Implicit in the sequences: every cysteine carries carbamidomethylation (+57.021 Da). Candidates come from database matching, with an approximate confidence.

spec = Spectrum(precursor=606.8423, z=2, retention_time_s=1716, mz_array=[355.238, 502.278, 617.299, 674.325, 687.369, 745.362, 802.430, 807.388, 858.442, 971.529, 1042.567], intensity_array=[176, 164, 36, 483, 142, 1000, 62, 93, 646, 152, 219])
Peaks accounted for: 502.278 -> y4, 617.299 -> y5, 674.325 -> y6, 745.362 -> y7, 858.442 -> y8, 971.529 -> y9, 1042.567 -> y10, 355.238 -> b4
Peptide matches:
* AVALIAGDNNVR: high, 99%
Modified residues: none | Chemical formula: C51H89N17O17 | Calculated monoisotopic mass: 1211.6622 Da | Intensity explained: 91% | Bond coverage: 7 of 11 | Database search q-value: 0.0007 | Residues the ladder does not order: A1-V2, N9-R12

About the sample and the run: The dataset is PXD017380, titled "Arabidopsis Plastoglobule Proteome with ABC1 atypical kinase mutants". Sample organism: Arabidopsis thaliana. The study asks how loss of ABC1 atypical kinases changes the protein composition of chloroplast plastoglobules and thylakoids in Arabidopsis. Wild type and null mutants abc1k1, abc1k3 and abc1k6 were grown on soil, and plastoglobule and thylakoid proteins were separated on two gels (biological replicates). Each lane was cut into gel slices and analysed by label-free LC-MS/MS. Conditions of this sample: strain: Col-0; time: 2.5 weeks growth; medium: soil, 16 hour photoperiod. enzyme=trypsin. For these measurements the instrument was Q Exactive.